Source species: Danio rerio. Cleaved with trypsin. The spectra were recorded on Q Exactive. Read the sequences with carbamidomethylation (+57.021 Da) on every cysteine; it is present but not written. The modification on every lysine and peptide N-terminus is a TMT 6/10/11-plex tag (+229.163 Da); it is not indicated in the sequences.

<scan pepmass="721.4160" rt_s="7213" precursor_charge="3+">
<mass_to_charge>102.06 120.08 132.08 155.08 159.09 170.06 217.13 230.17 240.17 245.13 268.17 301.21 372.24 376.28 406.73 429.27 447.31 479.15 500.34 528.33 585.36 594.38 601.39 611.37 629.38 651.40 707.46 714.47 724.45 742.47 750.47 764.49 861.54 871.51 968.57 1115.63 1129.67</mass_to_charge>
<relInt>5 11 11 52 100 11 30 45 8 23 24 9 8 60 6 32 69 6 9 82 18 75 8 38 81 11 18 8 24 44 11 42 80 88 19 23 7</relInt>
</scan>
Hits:
- AAGVTIEPFWPGLFAK, probability 0.99
Modifications: only the fixed ones; Molecular formula: C100[13C]8H162N20[15N]2O24; Precursor error: -3.7 ppm; Share of listed intensity explained: 93%; Cleavages seen: 15 of 15; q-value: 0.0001; Protein match: Large ribosomal subunit protein P1 (rplp1, Q6P5K5); Position in protein: 34-49; Species: Danio rerio
Peak annotations: 376.28 is y1, 447.31 is y2, 594.38 is y3, 707.46 is y4, 764.49 is y5, 861.54 is y6, 301.21 is b1, 372.24 is b2, 429.27 is b3, 528.33 is b4, 629.38 is b5, 742.47 is b6, 871.51 is b7, 968.57 is b8, 1115.63 is b9, 611.37 is b5-H2O, 724.45 is b6-H2O, 500.34 is a4, 601.39 is a5, 714.47 is a6, 155.08 is internal PG, 217.13 is internal PF-CO, 245.13 is internal PF, 268.17 is internal PGL, 102.06 is immonium E, 120.08 is immonium F, 159.09 is immonium W, 230.17 is cleaved tag